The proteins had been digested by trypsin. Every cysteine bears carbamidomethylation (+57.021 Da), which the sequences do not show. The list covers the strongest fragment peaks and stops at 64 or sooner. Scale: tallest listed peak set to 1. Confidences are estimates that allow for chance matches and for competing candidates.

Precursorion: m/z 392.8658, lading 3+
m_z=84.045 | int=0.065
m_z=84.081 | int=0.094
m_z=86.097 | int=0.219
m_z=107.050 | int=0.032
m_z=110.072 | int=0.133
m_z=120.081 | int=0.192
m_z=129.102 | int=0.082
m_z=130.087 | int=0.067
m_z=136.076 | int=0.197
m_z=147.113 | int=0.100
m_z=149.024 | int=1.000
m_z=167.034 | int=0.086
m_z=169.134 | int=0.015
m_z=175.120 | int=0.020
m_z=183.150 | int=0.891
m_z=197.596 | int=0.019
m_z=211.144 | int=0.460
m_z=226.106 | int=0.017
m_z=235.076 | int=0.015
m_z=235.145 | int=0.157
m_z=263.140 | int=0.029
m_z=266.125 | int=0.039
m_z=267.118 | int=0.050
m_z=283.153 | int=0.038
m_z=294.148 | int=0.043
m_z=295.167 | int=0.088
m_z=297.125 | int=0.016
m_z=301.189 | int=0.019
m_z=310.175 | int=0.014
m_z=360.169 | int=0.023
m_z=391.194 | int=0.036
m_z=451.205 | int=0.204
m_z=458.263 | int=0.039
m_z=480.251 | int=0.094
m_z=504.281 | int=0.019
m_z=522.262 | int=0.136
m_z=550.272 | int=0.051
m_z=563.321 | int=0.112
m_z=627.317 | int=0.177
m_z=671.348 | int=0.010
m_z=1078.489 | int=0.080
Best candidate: HQQGVFSM(+15.99)VK (confidence 0.98)
Modifications: oxidation on M8
Precursor mass error: -0.1 ppm
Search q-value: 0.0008
From protein: Uridylate kinase (pyrH, P56106)
Organism: Helicobacter pylori
Precursor neutral mass: 1175.576 Da
Order taken from the database: H1-Q2, S7-V9
Fragment ions: 84.045 = imm(Q-NH3), 84.081 = imm(K-NH3), 110.072 = imm(H), 120.081 = imm(F), 129.102 = y1-H2O, 130.087 = y1-NH3, 147.113 = y1, 197.596 = b3^2, 226.106 = b4^2, 266.125 = b2, 451.205 = b4, 480.251 = y4, 550.272 = b5, 563.321 = y5-CH4SO, 627.317 = y5